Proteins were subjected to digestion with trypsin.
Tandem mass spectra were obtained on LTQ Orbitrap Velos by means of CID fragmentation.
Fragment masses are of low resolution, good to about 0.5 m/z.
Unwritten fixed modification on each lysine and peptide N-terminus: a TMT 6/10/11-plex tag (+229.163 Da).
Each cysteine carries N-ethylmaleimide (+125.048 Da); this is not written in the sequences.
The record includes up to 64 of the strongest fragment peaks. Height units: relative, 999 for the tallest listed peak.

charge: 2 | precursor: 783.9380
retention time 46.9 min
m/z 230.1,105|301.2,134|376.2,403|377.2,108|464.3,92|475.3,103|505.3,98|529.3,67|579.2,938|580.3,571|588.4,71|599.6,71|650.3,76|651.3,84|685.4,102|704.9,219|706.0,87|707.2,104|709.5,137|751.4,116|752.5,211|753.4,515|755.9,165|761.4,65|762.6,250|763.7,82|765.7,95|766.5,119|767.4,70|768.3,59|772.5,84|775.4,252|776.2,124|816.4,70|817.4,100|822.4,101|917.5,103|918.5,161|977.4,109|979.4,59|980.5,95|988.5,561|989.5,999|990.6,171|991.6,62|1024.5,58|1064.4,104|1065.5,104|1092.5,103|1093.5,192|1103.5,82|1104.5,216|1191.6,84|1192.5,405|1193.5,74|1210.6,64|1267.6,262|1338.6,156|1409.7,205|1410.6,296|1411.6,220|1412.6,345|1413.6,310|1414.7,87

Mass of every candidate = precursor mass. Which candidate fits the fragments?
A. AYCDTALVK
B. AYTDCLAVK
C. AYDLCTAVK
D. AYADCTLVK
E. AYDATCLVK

Choice E (AYDATCLVK). Matched b and y ion counts: 9 for A, 7 for B, 9 for C, 11 for D and 15 for E.

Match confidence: firm, 99%
Peaks accounted for:
b1 301.2
y1 376.2
y1 M+1 377.2
b2 464.3
y2 475.3
b3 579.2
y3 588.4
b4 650.3
b5 751.4
y4 816.4
y5 917.5
b6 979.4
y6 988.5
b7 1092.5
y7 1103.5
b8 1191.6